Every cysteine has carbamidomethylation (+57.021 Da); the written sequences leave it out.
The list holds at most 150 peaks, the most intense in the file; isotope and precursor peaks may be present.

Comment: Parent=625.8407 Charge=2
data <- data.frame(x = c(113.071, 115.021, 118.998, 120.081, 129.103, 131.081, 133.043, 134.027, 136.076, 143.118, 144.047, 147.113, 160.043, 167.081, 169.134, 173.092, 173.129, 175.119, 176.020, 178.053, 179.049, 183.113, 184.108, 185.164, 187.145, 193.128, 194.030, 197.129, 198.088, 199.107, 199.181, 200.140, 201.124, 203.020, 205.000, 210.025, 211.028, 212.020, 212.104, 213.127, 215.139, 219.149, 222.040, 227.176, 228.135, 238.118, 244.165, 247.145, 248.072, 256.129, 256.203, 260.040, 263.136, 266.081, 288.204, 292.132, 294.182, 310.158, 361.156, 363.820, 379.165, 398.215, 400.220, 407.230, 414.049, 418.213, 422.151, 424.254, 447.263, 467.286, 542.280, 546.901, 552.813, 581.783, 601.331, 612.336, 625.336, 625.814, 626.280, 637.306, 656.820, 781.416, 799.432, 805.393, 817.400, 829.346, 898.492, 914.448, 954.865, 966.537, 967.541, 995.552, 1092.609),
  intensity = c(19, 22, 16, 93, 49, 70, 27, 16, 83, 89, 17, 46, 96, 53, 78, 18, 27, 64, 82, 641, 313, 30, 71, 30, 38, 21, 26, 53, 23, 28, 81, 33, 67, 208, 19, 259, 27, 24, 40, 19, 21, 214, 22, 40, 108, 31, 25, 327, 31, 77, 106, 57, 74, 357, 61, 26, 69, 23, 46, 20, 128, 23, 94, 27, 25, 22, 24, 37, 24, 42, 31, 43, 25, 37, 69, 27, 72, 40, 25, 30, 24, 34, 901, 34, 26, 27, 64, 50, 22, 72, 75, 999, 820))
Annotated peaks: 995.552 = y(9); 799.432 = y(7); 1092.609 = y(10); 228.135 = a(3); 400.220 = y(7)++; 256.129 = b(3); 131.081 = a(2); 294.182 = internal PPV; 601.331 = y(5); 898.492 = y(8); 175.119 = y(1); 288.204 = y(2); 781.416 = y(7)-H2O; 238.118 = b(3)-H2O
Best match: GTPPVPTPSEIR
Certainty: 0.99
Mods: none | Precursor error: +0.2 ppm | Share of listed intensity explained: 40% | Species: Mus musculus | Specificity: one end was not made by the enzyme | Stretches of unproven order: G1-T2, P6-T7, P8-E10

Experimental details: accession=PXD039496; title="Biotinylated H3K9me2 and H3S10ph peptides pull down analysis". The analysed material came from Mus musculus. The sample: strain: EGFP-SSC cell line; material: spermatogonial stem cell lysate; treatment: H3K9me2 peptide bait; time: 48 h differentiation co-culture; extract: biotin-streptavidin peptide pull-down, on-bead digest. Protein digestion was performed with trypsin. Acquisition instrument: Orbitrap Fusion Lumos. The software merged each recognised isotope cluster into one peak at charge 1.